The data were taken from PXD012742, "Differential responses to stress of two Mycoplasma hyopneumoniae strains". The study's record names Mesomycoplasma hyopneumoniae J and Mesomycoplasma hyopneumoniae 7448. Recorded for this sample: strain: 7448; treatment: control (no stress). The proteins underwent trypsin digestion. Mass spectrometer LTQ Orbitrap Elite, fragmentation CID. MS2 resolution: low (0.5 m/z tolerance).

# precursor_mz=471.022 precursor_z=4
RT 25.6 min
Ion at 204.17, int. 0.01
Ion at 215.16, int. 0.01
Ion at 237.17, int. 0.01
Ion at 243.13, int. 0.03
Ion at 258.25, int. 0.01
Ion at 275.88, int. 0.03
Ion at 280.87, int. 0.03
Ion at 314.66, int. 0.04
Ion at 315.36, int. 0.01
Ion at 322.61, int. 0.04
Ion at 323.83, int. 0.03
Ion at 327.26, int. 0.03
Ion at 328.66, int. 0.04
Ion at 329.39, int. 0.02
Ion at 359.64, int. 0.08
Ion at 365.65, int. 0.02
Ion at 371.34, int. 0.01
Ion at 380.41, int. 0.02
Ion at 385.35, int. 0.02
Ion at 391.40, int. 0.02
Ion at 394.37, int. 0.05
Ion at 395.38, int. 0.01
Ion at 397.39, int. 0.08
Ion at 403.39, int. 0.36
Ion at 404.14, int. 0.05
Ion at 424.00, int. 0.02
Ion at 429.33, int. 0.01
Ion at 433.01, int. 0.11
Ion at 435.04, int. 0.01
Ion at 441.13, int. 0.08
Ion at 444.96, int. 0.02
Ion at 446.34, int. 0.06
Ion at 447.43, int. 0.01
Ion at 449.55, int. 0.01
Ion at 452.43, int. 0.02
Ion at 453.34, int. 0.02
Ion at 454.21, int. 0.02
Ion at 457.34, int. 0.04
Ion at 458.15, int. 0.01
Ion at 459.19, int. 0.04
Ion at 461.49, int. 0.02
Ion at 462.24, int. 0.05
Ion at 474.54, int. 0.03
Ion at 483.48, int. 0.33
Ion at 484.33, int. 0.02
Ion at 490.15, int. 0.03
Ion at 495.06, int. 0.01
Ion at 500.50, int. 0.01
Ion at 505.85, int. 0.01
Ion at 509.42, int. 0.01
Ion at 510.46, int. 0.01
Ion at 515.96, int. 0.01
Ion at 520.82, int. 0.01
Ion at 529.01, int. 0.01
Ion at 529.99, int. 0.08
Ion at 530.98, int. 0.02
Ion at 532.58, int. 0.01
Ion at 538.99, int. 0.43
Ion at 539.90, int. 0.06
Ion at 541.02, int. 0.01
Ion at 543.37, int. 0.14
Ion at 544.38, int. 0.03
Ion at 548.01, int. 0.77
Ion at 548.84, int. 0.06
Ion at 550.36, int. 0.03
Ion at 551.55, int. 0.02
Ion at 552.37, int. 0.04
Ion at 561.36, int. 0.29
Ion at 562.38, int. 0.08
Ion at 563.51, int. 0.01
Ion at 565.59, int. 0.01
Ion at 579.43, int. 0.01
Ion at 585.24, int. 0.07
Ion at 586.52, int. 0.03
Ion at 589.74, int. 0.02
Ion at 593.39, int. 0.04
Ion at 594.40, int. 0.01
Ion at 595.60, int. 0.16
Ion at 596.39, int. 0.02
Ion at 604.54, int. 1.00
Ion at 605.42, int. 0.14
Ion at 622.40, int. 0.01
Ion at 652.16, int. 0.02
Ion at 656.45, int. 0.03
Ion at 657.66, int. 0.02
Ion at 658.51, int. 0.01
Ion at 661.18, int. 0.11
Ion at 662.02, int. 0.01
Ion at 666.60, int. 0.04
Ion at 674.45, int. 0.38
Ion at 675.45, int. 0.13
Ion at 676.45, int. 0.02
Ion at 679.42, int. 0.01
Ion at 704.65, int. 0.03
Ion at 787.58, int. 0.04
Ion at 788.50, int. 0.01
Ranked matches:
1. RLGFSILETGKEFAKGK	0.99
PTMs: none | Chemical formula: C86H141N23O24 | Intensity explained: 71% | Order taken from the database: R1-G3, G10-E12, A14-K17
Assignments: 403.39 [y4] | 550.36 [y5] | 433.01 [y8²⁺] | 483.48 [y9²⁺] | 548.01 [y10²⁺] | 604.54 [y11²⁺] | 661.18 [y12²⁺] | 441.13 [y12³⁺] | 704.65 [y13²⁺] | 327.26 [b3] | 561.36 [b5] | 674.45 [b6] | 787.58 [b7] | 666.60 [b12²⁺] | 538.99 [y10-H2O²⁺] | 595.60 [y11-H2O²⁺] | 397.39 [y11-H2O³⁺] | 457.34 [b4-NH3] | 543.37 [b5-H2O] | 656.45 [b6-H2O] | 458.15 [b4-NH3 13C] | 562.38 [b5 13C] | 675.45 [b6 13C] | 788.50 [b7 13C]